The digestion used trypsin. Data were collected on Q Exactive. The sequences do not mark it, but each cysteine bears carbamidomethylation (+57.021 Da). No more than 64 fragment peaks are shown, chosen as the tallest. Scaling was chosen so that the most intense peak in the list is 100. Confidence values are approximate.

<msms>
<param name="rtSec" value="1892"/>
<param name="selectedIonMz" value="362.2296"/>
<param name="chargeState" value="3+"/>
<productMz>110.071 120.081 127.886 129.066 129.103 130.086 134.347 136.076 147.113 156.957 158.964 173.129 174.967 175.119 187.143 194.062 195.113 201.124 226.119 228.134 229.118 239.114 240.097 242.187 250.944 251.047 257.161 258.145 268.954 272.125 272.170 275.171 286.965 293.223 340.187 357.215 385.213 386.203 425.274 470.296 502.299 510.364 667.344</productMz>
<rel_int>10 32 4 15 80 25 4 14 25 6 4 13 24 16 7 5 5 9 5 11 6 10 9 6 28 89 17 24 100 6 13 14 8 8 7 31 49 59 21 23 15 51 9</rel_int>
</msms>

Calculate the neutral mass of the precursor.
1083.667 Da, i.e. (m/z − 1.00728) × 3.

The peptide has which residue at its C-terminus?
Lysine, symbol K.

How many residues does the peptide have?
Residues: 9.

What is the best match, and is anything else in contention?
LKDLLVQQK
Estimated confidence: 99%

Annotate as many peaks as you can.
129.103 [y1-18]; 130.086 [y1-17]; 147.113 [y1]; 242.187 [b2]; 257.161 [y2-18]; 258.145 [y2-17]; 275.171 [y2]; 340.187 [b3-17]; 357.215 [b3]; 386.203 [y3-17]; 470.296 [b4]; 502.299 [y4]

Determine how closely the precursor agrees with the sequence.
m/z calculated: 362.2290. Resulting error: +1.6 ppm.